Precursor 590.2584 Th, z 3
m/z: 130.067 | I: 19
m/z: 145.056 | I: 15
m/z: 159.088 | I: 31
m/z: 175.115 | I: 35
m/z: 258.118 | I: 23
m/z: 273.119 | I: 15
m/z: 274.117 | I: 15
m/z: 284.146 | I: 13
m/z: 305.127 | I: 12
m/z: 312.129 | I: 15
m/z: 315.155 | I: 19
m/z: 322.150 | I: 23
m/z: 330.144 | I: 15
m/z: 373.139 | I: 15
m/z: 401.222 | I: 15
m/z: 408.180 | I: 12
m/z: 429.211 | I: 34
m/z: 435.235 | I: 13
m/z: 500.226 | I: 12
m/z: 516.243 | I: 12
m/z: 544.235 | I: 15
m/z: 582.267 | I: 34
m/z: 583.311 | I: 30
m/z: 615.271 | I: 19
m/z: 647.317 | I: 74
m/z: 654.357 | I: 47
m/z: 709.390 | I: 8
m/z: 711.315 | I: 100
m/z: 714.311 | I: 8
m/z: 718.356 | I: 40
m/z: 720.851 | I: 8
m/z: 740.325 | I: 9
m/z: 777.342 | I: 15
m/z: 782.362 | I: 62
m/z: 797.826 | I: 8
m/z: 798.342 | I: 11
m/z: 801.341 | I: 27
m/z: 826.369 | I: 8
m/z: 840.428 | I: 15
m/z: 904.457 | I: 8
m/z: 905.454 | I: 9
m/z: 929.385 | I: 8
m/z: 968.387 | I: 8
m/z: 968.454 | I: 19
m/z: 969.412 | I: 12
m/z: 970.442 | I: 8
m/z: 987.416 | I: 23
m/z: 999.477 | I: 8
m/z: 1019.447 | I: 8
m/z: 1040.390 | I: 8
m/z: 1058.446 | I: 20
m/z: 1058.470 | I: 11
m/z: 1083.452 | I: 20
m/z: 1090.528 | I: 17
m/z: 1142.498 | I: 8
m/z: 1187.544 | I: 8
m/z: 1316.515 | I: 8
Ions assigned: 322.15 (y2 +M[Oxidation]R) | 435.24 (y3 +L) | 582.27 (y4 +M[Oxidation]) | 711.32 (y5 +E) | 782.36 (y6 +A) | 1083.45 (y8 +DW) | 777.34 (y14++) | 273.12 (b4) | 330.14 (b5 +G) | 429.21 (b6 +V) | 544.24 (b7 +D) | 615.27 (b8 +A) | 801.34 (b10 +AD) | 987.42 (b11 +W) | 1058.45 (b12 +A) | 305.13 (y2-NH3) | 647.32 (y5-CH4SO) | 718.36 (y6-CH4SO) | 740.33 (y13-NH3++) | 312.13 (b5-H2O) | 969.41 (b11-H2O) | 1316.52 (b14-H2O) | 516.24 (a7)
First choice: SGAGGVDAADWAEM[Oxidation]LM[Oxidation]R - secure, 99%
Modified residues: oxidation on M14 and oxidation on M16
Monoisotopic mass: 1767.7556 Da
Backbone bonds with an ion: 13 of 16
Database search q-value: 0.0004
Observed mass: 1767.753 Da

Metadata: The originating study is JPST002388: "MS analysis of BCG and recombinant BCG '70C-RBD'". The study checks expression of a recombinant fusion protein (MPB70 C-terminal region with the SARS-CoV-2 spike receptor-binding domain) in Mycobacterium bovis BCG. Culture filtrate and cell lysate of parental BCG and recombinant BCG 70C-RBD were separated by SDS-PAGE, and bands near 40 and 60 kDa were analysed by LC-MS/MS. Recorded for this sample: organism: Mycobacterium bovis BCG; medium: Sauton medium; extract: SDS-PAGE gel band, in-gel trypsin digest. Digest: trypsin. Note that the instrument was TripleTOF 5600.